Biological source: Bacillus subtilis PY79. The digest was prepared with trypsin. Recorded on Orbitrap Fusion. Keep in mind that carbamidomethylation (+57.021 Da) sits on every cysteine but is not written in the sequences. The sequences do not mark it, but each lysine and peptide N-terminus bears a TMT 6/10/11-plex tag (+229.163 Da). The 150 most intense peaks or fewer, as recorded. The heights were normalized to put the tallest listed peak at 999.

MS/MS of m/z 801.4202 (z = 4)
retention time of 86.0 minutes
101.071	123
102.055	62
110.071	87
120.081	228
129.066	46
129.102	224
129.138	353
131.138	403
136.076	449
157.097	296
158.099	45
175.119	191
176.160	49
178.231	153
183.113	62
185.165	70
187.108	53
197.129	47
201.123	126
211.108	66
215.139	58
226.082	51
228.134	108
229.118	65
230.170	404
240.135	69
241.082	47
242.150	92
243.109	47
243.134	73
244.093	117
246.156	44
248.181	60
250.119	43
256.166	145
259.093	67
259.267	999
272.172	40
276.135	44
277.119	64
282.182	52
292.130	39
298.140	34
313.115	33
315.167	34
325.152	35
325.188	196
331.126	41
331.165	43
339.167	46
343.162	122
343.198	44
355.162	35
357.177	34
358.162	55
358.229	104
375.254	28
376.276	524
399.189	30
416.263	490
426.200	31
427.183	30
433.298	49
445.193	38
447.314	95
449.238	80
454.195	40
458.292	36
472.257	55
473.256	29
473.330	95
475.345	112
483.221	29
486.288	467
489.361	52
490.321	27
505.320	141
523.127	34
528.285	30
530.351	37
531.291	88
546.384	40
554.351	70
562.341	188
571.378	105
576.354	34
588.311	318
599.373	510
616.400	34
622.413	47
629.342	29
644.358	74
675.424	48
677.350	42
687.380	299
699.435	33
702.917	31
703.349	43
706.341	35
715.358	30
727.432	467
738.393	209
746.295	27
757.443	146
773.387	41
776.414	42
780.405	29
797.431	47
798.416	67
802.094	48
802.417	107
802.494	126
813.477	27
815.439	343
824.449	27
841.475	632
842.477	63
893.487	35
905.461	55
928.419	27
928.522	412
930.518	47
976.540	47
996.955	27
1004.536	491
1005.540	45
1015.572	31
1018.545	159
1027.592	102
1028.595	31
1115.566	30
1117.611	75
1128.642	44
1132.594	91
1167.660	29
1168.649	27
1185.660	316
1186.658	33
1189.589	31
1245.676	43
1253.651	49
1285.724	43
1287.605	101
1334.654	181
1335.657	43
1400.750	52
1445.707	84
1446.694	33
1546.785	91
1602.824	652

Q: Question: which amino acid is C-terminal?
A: R, that is, arginine.

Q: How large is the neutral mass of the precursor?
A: In daltons, 3201.652, from (m/z − 1.00728) × 4.

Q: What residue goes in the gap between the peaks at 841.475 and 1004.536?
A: With a residue mass of 163.063, tyrosine (Y) matches the gap of 163.061.

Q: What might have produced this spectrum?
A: QQIQNYQSDIEVQDVGTVIQVGDGIAR
Estimated probability: 0.99
Other possibilities: none

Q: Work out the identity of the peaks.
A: 175.119 -> y1, 246.156 -> y2, 416.263 -> y4, 531.291 -> y5, 588.311 -> y6, 687.380 -> y7, 815.439 -> y8, 928.522 -> y9, 1027.592 -> y10, 1128.642 -> y11, 1185.660 -> y12, 358.229 -> b1, 486.288 -> b2, 599.373 -> b3, 727.432 -> b4, 841.475 -> b5, 1004.536 -> b6, 1132.594 -> b7, 1334.654 -> b9, 797.431 -> y8-H2O, 798.416 -> y8-NH3, 1167.660 -> y12-H2O, 824.449 -> b5-NH3, 1115.566 -> b7-NH3, 458.292 -> a2, 571.378 -> a3, 699.435 -> a4, 813.477 -> a5, 976.540 -> a6, 129.102 -> int VG-CO, 157.097 -> int VG, 183.113 -> int TV-H2O, 201.123 -> int TV, 215.139 -> int IE-CO, 228.134 -> int VQ, 229.118 -> int DI, 242.150 -> int QI, 243.109 -> int QN, 243.134 -> int IE, 244.093 -> int QD, 292.130 -> int YQ, 313.115 -> int QSD-H2O, 331.126 -> int QSD, 339.167 -> int EVQ-H2O, 343.162 -> int VQD, 357.177 -> int EVQ, 358.162 -> int DIE, 445.193 -> int SDIE, 101.071 -> Imm-Q, 102.055 -> Imm-E, 136.076 -> Imm-Y, 230.170 -> tag ion, 129.138 -> reporter, 131.138 -> reporter, 158.099 -> int VG 13C, 842.477 -> b5 13C, 1005.540 -> b6 13C, 1028.595 -> y10 13C, 1186.658 -> y12 13C, 1335.657 -> b9 13C

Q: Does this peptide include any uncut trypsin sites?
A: There are none.

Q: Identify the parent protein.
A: ATP synthase subunit alpha (atpA, P37808), residues 14 to 40.